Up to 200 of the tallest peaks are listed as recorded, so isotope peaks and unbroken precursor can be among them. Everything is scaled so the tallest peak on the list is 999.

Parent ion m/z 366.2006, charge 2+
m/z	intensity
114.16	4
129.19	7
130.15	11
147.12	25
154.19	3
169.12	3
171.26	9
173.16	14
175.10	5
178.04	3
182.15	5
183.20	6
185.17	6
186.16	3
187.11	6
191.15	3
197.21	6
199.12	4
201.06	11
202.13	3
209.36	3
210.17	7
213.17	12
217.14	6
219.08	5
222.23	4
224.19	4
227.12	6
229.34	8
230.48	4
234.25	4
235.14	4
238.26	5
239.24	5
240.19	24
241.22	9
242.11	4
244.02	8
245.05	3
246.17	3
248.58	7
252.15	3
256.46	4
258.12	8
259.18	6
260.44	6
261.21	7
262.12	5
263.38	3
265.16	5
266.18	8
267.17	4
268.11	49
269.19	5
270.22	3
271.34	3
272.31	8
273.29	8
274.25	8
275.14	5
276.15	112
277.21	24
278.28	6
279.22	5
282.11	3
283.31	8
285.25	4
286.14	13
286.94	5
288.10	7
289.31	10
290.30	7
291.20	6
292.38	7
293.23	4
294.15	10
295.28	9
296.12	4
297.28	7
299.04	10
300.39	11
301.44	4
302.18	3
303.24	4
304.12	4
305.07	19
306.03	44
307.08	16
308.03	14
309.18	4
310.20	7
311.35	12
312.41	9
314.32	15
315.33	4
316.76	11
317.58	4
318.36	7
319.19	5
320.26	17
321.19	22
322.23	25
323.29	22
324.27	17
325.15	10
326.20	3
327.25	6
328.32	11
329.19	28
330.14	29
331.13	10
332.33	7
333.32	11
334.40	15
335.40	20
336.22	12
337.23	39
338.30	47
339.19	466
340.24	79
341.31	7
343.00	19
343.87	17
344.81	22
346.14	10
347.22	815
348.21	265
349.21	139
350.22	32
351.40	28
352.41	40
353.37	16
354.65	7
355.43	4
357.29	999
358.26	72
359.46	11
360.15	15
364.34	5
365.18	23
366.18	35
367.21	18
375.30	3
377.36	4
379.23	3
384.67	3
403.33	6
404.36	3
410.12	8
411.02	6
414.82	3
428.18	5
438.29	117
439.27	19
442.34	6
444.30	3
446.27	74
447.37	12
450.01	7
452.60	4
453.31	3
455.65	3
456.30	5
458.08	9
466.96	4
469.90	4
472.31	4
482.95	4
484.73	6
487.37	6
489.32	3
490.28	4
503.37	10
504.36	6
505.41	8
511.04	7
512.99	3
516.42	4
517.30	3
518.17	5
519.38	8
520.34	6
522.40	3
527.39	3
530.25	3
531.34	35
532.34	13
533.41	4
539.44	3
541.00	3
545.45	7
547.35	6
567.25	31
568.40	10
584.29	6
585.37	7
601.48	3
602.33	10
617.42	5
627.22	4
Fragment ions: 147.12 (y1 +K) | 276.15 (y2 +E) | 347.22 (y3 +A) | 446.27 (y4 +V) | 329.19 (y3-H2O) | 330.14 (y3-NH3) | 268.11 (b3-H2O) | 438.29 (b5-H2O) | 567.25 (b6-H2O) | 357.29 (parent-H2O++) | 439.27 (b5-H2O M+1) | 447.37 (y4 M+1) | 568.40 (b6-H2O M+1)
Potential peptides:
- EGVVAEK (prob. 0.98)
Mods: none
Chemical formula: C31H54N8O12
Share of listed intensity explained: 47%
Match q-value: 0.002
Precursor neutral mass: 730.387 Da

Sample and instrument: This sample is of Clostridioides difficile 050-P50-2011 origin. Enzymatic digestion was performed using trypsin. Precursors were fragmented using CID; instrument: LTQ Orbitrap Elite. Fragment masses are of low resolution, good to about 0.5 m/z.